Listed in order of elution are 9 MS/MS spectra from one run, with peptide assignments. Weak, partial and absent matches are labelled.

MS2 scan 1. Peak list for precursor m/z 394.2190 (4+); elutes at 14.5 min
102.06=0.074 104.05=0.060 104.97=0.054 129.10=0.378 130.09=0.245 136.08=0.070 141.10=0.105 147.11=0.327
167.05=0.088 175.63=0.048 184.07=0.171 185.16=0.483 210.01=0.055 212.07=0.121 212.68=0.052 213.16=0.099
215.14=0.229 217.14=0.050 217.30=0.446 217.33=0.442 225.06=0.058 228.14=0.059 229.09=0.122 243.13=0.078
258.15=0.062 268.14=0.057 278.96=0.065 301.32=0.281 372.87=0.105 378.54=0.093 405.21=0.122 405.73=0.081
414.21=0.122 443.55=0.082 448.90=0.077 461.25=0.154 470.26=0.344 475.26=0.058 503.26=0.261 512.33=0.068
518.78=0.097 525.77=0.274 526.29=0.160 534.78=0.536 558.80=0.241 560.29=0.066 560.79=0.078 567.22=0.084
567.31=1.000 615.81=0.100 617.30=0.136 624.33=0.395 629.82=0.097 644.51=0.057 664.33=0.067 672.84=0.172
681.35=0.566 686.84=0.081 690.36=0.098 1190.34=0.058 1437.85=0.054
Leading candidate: VINNPSYRQRAQK
Estimated confidence: 98%
Mods: none; Matched intensity: 41%; Cleavages seen: 5 of 12; Source protein: 2-hydroxyacylsphingosine 1-beta-galactosyltransferase (Ugt8, Q64676); Taxon: Mus musculus; Neutral mass: 1572.847 Da
Fragment assignments:
y1-H2O+ 129.10
y1-NH3+ 130.09
imm Y 136.08
y1+ 147.11
a2+ 185.16
b2+ 213.16
y2-NH3+ 258.15
y9+++ 378.54
y8++ 518.78
y9-NH3++ 558.80
y9++ 567.31
y10++ 624.33
y11-NH3++ 672.84
y11++ 681.35

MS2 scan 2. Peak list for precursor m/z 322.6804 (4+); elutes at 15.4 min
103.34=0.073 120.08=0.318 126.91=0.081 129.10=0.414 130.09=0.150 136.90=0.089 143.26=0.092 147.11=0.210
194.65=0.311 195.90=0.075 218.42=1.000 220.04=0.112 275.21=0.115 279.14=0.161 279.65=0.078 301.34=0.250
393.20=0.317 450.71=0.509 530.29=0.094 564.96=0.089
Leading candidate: unknown
Neutral mass: 1286.692 Da

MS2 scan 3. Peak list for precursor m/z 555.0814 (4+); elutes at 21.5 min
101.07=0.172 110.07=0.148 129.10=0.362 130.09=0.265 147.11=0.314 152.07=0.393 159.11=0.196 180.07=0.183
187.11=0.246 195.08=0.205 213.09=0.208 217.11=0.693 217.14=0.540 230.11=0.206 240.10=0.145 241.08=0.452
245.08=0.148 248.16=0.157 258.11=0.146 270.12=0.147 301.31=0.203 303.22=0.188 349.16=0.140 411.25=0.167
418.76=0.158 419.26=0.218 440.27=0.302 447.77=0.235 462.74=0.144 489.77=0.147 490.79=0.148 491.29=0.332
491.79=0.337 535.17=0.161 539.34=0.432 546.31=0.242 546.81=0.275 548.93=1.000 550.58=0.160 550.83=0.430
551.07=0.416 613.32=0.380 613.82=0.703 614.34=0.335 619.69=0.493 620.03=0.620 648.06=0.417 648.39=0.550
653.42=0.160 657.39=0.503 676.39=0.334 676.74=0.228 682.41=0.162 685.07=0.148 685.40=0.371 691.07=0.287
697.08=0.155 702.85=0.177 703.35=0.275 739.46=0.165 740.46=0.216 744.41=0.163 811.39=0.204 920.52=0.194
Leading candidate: unknown
Neutral mass: 2216.296 Da

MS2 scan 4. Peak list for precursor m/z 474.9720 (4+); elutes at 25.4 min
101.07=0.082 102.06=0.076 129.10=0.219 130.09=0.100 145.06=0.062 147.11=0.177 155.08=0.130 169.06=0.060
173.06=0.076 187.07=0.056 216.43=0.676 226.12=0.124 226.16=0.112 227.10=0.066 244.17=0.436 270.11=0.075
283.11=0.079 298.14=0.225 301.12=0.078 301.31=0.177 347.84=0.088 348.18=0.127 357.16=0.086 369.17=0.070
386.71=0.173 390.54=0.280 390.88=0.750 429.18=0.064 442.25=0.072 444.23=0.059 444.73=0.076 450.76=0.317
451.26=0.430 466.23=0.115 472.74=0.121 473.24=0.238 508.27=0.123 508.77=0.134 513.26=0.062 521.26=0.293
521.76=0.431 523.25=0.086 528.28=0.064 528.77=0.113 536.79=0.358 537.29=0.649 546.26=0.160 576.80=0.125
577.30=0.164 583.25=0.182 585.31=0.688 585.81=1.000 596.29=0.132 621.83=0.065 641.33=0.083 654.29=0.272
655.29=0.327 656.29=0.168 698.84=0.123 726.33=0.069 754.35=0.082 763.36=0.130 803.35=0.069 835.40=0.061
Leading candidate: unknown
Neutral mass: 1895.859 Da

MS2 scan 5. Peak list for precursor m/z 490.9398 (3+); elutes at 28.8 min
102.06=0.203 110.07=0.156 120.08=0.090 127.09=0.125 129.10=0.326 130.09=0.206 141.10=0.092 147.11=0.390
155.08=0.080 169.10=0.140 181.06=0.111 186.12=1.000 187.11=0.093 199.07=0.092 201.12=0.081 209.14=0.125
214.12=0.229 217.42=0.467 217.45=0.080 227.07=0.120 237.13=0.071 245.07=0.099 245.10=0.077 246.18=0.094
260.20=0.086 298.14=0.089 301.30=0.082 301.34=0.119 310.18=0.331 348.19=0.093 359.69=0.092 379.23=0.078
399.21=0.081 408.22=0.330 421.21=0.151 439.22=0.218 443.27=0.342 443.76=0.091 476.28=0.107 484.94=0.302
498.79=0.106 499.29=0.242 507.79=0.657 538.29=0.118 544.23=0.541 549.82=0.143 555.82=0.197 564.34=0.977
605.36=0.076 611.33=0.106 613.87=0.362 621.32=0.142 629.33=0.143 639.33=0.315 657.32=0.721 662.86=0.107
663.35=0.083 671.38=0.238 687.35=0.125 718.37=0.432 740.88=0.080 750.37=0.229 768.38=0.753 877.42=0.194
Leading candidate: EDVLEQRGRLQK
Estimated confidence: 95%
Mods: none; Matched intensity: 36%; Cleavages seen: 6 of 11; Source protein: U3 small nucleolar RNA-interacting protein 2 (Rrp9, Q91WM3); Taxon: Mus musculus; Neutral mass: 1469.798 Da
Fragment assignments:
a1+ 102.06
y1-H2O+ 129.10
y1-NH3+ 130.09
y1+ 147.11
b2-H2O+ 227.07
b2+ 245.07
b4-H2O+ 439.22
y7++ 443.27
parent-H2O+++ 484.94
y8-H2O++ 498.79
y8-NH3++ 499.29
y8++ 507.79
y9-NH3++ 555.82
y9++ 564.34
y10-NH3++ 605.36
y10++ 613.87
b11++ 662.86
y11++ 671.38
Probably mixed in: EREELPPSSVSNK, charge 3, m/z 491.25; its peaks: y3+ 348.19, b4+ 544.23, y6+ 621.32, b5+ 657.32, y7+ 718.37

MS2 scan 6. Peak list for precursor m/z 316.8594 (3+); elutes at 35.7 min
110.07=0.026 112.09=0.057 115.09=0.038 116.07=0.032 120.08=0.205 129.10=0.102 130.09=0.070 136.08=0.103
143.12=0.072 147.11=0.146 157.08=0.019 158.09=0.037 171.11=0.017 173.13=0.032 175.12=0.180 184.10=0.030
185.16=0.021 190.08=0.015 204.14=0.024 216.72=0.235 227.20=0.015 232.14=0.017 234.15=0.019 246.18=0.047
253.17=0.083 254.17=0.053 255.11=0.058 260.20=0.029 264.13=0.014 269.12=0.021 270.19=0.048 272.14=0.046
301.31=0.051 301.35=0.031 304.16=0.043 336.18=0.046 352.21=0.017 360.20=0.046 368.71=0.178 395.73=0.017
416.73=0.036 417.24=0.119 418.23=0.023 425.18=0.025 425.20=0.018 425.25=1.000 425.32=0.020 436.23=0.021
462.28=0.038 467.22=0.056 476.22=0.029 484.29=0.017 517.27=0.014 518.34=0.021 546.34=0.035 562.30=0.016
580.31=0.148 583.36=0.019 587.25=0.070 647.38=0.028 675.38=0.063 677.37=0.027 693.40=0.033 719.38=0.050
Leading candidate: VLRLYER
Estimated confidence: 99%
Mods: none; Matched intensity: 47%; Cleavages seen: 6 of 6; Source protein: Formin-like protein 2 (Fmnl2, A2APV2); Taxon: Mus musculus; Neutral mass: 947.556 Da
Fragment assignments:
imm R-NH3 112.09
imm Y 136.08
y1-NH3+ 158.09
y1+ 175.12
a2+ 185.16
LR internal 270.19
y2+ 304.16
y5-NH3++ 360.20
y5++ 368.71
y6-NH3++ 416.73
y6++ 425.25
y3+ 467.22
y4-H2O+ 562.30
y4+ 580.31
y5-NH3+ 719.38

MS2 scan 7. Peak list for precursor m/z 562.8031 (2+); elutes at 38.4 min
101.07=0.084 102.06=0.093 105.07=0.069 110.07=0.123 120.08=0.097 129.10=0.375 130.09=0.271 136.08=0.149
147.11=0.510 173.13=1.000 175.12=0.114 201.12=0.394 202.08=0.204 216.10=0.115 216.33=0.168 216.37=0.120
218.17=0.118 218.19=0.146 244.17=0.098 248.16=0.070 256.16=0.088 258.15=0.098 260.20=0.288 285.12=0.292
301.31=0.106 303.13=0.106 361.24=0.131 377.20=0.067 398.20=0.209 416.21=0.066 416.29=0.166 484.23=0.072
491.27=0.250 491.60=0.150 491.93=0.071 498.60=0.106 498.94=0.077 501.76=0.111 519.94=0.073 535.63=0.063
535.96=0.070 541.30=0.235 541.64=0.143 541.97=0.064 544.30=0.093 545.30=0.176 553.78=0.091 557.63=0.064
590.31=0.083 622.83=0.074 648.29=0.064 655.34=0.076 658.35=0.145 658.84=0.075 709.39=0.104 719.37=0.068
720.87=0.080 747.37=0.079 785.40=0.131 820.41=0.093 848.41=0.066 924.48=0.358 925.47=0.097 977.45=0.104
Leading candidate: no confident match
Neutral mass: 1123.592 Da

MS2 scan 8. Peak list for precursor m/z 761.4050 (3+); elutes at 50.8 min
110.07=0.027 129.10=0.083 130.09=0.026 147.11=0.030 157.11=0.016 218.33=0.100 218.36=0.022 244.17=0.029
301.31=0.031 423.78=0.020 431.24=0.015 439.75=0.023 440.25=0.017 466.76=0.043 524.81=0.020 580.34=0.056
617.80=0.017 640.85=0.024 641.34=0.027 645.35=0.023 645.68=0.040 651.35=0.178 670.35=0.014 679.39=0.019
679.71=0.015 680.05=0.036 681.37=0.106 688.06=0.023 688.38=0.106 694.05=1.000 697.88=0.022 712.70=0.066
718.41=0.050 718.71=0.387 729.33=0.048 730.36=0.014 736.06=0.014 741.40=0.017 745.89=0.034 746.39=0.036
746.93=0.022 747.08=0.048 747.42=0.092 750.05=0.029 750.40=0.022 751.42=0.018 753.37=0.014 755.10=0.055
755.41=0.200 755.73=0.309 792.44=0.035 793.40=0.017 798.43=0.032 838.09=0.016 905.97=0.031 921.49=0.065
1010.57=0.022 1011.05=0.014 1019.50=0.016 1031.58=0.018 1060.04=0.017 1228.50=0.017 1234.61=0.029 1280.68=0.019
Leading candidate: unknown
Neutral mass: 2281.193 Da

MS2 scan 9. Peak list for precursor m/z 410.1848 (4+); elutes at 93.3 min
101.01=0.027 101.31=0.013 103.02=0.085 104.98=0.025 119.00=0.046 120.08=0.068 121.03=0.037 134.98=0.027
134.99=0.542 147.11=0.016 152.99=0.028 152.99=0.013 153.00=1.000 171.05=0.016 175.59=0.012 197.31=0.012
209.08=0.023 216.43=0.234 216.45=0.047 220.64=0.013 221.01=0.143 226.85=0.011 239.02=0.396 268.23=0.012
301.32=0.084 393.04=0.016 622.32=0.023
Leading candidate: unknown
Neutral mass: 1636.710 Da

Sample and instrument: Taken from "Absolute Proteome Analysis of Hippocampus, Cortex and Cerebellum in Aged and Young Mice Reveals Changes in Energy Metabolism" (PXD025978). Sampled organism(s): Mus musculus. Label-free total protein approach proteomics comparing young (1 month) and aged (22 month) mouse brains. Hippocampus, frontal cortex and cerebellum from five animals per age group were analysed to assess age-related changes in energy metabolism and neurotransmission proteins. The sample: strain: C57BL/10J; extract: SDS lysate, MED FASP LysC and trypsin digest. Enzyme: trypsin. Spectra from Q Exactive HF, fragmentation method HCD.